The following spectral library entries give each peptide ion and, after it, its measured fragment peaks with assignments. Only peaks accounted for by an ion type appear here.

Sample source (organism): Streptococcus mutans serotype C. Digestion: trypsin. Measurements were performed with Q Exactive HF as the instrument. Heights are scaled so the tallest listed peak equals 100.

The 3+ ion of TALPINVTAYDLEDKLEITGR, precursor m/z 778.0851
  mz:173.092 ab:100 (b(2))
  mz:183.149 ab:85 (int(LP-CO))
  mz:186.123 ab:12 (int(NV-CO))
  mz:211.144 ab:51 (int(LP))
  mz:214.120 ab:7 (int(NV))
  mz:228.135 ab:7 (int(IN))
  mz:286.175 ab:7 (b(3))
  mz:325.186 ab:74 (int(PIN))
  mz:333.187 ab:20 (y(3))
  mz:424.254 ab:36 (int(PINV))
  mz:446.272 ab:23 (y(4))
  mz:575.314 ab:24 (y(5))
  mz:688.392 ab:26 (y(6))
  mz:761.896 ab:7 (y(13) 2+)
  mz:812.405 ab:28 (y(14) 2+)
  mz:816.490 ab:30 (y(7))
  mz:918.972 ab:38 (y(16) 2+)
  mz:931.513 ab:31 (y(8))
  mz:975.509 ab:7 (y(17) 2+)
  mz:1024.028 ab:21 (y(18) 2+)
  mz:1024.537 ab:35 (y(18) 2+ isotope)
  mz:1060.553 ab:21 (y(9))
  mz:1173.639 ab:25 (y(10))
  mz:1288.666 ab:41 (y(11))
  mz:1451.741 ab:44 (y(12))
  mz:1522.781 ab:36 (y(13))
  mz:1623.827 ab:50 (y(14))
  mz:1836.903 ab:10 (y(16))
Confidence in the match: 99%

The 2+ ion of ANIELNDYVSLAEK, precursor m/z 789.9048
  mz:129.102 ab:16 (y(1)-H2O)
  mz:136.075 ab:14 (imm(Y))
  mz:147.113 ab:14 (y(1))
  mz:169.059 ab:13 (b(2)-NH3)
  mz:186.087 ab:100 (b(2))
  mz:201.122 ab:14 (int(SL))
  mz:215.139 ab:11 (int(IE-CO))
  mz:243.135 ab:14 (int(IE))
  mz:299.169 ab:16 (b(3))
  mz:347.191 ab:11 (y(3))
  mz:547.307 ab:38 (y(5))
  mz:809.427 ab:14 (y(7))
  mz:1038.499 ab:42 (y(9))
  mz:1151.586 ab:40 (y(10))
  mz:1280.617 ab:30 (y(11))
Confidence in the match: 99%

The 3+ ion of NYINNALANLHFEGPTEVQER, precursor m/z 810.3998
  mz:175.119 ab:10 (y(1))
  mz:186.088 ab:4 (int(NA))
  mz:228.134 ab:7 (int(IN))
  mz:229.093 ab:8 (int(NN))
  mz:250.118 ab:100 (a(2))
  mz:251.148 ab:3 (int(LH))
  mz:278.113 ab:41 (b(2))
  mz:285.134 ab:5 (int(HF))
  mz:299.171 ab:6 (int(NAL))
  mz:300.129 ab:17 (int(NNA))
  mz:342.177 ab:5 (int(INN))
  mz:373.187 ab:4 (b(3)-H2O)
  mz:374.171 ab:3 (b(3)-NH3)
  mz:391.197 ab:23 (b(3))
  mz:413.214 ab:7 (int(INNA))
  mz:432.219 ab:7 (y(3))
  mz:436.227 ab:4 (int(ANLH))
  mz:531.290 ab:11 (y(4))
  mz:664.810 ab:12 (y(11) 2+)
  mz:761.376 ab:2 (y(6))
  mz:778.384 ab:4 (y(13) 2+)
  mz:813.893 ab:11 (y(14) 2+)
  mz:858.432 ab:14 (y(7))
  mz:870.438 ab:12 (y(15) 2+)
  mz:905.950 ab:6 (y(16) 2+)
  mz:906.460 ab:10 (y(16) 2+ isotope)
  mz:915.452 ab:44 (y(8))
  mz:962.971 ab:6 (y(17) 2+)
  mz:1011.487 ab:8 (y(18)-NH3 2+)
  mz:1019.998 ab:19 (y(18) 2+)
  mz:1026.476 ab:6 (y(9)-H2O)
  mz:1044.495 ab:37 (y(9))
  mz:1068.025 ab:3 (y(19)-NH3 2+)
  mz:1068.525 ab:6 (y(19)-NH3 2+ isotope)
  mz:1076.539 ab:11 (y(19) 2+)
  mz:1191.562 ab:51 (y(10))
  mz:1328.621 ab:42 (y(11))
  mz:1441.691 ab:9 (y(12))
  mz:1555.750 ab:12 (y(13))
  mz:1626.781 ab:12 (y(14))
Confidence in the match: 99%